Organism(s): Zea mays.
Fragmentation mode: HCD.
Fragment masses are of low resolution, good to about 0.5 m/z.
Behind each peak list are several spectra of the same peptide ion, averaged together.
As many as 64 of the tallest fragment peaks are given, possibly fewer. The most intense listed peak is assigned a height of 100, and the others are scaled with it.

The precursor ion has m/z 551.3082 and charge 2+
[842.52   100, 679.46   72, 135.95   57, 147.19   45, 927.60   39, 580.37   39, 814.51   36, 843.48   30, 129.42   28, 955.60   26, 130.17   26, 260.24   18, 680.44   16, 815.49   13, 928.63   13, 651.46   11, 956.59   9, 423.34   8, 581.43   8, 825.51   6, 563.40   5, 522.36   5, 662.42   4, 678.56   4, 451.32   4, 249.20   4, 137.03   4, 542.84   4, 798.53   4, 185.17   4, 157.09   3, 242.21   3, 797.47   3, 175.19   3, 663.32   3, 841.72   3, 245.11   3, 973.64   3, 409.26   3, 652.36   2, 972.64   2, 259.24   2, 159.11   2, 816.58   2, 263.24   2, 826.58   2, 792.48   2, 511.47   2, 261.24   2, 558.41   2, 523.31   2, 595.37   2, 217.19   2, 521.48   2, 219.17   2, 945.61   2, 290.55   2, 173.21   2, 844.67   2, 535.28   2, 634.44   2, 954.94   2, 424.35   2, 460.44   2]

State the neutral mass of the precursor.
Computed: 1100.602 Da. Method: (m/z − 1.00728) × 2.

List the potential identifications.
1. RFFEVYIK | 99%

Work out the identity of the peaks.
130.17 y1-NH3, 147.19 y1, 242.21 y2-H2O, 260.24 y2, 423.34 y3 or a3, 451.32 b3, 522.36 y4, 523.31 y4 M+1, 563.40 b4-NH3, 580.37 b4, 581.43 b4 M+1, 651.46 y5, 652.36 y5 M+1, 662.42 b5-NH3, 679.46 b5, 680.44 b5 M+1, 798.53 y6, 814.51 a6, 825.51 b6-NH3, 826.58 b6-NH3 M+1, 842.52 b6, 843.48 b6 M+1, 927.60 a7 or y7-H2O, 955.60 b7, 956.59 b7 M+1

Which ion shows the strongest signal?
That's b6 at m/z 842.52, in other words the first 6 residues (RFFEVY), charge 1+.

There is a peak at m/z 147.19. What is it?
The annotation at m/z 147.19 is y1, which stands for the last residue (K), charge 1+.

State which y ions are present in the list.
y1, y2, y4, y5 and y6.

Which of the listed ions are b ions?
b3, b4, b5, b6 and b7.